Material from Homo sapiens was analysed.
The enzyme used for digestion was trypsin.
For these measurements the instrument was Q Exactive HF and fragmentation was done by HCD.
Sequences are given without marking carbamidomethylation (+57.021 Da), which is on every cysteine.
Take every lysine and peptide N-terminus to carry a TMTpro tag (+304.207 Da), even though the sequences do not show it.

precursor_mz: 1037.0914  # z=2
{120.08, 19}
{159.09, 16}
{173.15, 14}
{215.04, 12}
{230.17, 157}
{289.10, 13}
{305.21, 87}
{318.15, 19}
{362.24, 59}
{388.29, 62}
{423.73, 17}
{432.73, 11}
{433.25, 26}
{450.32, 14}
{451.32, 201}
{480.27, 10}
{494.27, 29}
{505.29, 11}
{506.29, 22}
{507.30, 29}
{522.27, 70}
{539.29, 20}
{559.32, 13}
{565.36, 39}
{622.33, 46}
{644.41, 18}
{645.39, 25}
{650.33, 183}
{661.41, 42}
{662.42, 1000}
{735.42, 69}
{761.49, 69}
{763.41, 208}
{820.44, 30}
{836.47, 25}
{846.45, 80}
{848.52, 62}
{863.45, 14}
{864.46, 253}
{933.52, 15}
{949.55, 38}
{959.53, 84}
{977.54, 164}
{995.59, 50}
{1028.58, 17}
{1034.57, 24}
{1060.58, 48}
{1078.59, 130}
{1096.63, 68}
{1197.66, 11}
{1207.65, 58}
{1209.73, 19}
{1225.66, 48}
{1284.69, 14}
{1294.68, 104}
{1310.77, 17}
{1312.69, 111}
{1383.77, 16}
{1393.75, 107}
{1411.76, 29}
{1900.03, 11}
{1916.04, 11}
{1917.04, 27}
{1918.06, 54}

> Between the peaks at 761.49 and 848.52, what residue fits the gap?
The step is 87.03; serine (S) has residue mass 87.03 and matches it.

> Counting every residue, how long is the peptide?
Number of residues: 13.

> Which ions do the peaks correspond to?
451.32	y1
565.36	y2
662.42	y3
761.49	y4
848.52	y5
995.59	y6
1096.63	y7
1209.73	y8
1310.77	y9
362.24	b1
522.27	b2
650.33	b3
763.41	b4
864.46	b5
977.54	b6
1078.59	b7
1225.66	b8
1312.69	b9
1411.76	b10
644.41	y3-H2O
645.39	y3-NH3
846.45	b5-H2O
959.53	b6-H2O
1060.58	b7-H2O
1207.65	b8-H2O
1294.68	b9-H2O
1393.75	b10-H2O
494.27	a2
622.33	a3
735.42	a4
836.47	a5
949.55	a6
1197.66	a8
1284.69	a9
1383.77	a10
1028.58	parent-NH3++
289.10	int CQ
120.08	immonium F
305.21	tag ion

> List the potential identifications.
GCQLTITFSVPNK
Reliability: near certain, 99%